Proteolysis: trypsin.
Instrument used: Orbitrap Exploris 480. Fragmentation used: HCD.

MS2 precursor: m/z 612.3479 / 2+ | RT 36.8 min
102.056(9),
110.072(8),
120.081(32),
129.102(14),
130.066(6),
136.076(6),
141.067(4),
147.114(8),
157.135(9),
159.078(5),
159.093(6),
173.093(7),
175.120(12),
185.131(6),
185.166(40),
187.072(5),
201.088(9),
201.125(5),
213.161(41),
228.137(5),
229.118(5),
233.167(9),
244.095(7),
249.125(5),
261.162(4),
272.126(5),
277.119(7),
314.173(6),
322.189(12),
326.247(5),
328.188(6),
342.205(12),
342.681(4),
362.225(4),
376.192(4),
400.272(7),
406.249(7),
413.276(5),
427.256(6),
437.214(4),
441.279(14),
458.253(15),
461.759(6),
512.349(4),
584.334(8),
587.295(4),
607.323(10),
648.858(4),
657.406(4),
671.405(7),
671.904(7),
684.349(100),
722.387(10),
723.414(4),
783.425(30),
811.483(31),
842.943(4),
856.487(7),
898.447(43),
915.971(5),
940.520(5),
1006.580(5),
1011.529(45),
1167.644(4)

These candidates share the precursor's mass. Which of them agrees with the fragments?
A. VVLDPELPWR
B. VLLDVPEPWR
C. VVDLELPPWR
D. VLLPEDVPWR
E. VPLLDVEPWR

The answer is B. Matches among the b and y ions: 3 for A, 11 for B, 4 for C, 6 for D and 3 for E.

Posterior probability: 99%
Assignments:
102.06,Imm-E
159.09,Imm-W
175.12,y1
185.17,a2
201.13,int(LD-CO)
213.16,b2
229.12,int(LD)
326.25,b3
328.19,int(LDV)
342.21,int(LLD)
342.68,y5^2
413.28,a4
441.28,b4
458.25,y3
587.30,y4
684.35,y5
783.43,y6
898.45,y7
1011.53,y8
Probably co-isolated: AEAINFDQIFEGAVEPGKEPKR/4 at m/z 612.07, with b2 201.09, b3 272.13, y3 400.27, y5 657.41, y7 811.48